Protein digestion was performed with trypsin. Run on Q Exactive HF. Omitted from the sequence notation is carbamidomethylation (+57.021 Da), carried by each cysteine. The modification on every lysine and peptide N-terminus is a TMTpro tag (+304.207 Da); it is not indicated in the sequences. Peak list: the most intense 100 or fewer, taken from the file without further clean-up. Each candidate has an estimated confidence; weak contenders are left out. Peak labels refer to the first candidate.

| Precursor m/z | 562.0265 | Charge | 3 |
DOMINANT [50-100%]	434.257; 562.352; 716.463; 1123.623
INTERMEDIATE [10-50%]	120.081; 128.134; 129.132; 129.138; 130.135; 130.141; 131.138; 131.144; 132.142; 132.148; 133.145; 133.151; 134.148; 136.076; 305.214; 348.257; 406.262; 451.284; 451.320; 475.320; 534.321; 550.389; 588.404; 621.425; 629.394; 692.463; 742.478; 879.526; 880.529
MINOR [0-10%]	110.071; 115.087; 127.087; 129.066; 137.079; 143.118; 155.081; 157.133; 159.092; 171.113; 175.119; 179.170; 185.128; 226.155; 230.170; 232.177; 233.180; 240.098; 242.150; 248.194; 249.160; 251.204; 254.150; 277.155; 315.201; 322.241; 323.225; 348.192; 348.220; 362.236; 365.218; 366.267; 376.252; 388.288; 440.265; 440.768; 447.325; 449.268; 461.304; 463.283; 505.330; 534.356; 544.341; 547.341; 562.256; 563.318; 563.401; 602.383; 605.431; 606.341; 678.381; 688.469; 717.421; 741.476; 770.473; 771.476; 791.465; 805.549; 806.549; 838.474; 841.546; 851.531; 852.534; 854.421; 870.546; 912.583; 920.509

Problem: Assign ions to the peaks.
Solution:
- y1, 451.320
- y2, 550.389
- y3, 621.425
- y4, 692.463
- y5, 805.549
- b1, 362.236
- b2, 475.320
- b3, 588.404
- b4, 716.463
- b5, 879.526
- a2, 447.325
- a4, 688.469
- a5, 851.531
- internal AAV, 242.150
- internal YLA, 348.192
- immonium Y, 136.076
- intact tag, 305.214
- tag reporter, 128.134
- tag reporter, 129.132
- tag reporter, 129.138
- tag reporter, 130.135
- tag reporter, 130.141
- tag reporter, 131.138
- tag reporter, 131.144
- tag reporter, 132.142
- tag reporter, 132.148
- tag reporter, 133.145
- tag reporter, 133.151
- tag reporter, 134.148
- immonium Y M+1, 137.079

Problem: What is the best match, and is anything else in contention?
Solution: GLLQYLAAVK [very high]

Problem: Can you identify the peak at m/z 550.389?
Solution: The ion at m/z 550.389 is y2, corresponding to the last 2 residues (VK), charge 1+.

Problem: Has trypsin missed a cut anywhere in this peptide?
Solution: Zero missed sites.

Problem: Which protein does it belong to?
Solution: Cytosolic carboxypeptidase 1 (Agtpbp1, A6KAI4), residues 991 to 1000.

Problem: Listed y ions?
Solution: y1, y2, y3, y4 and y5.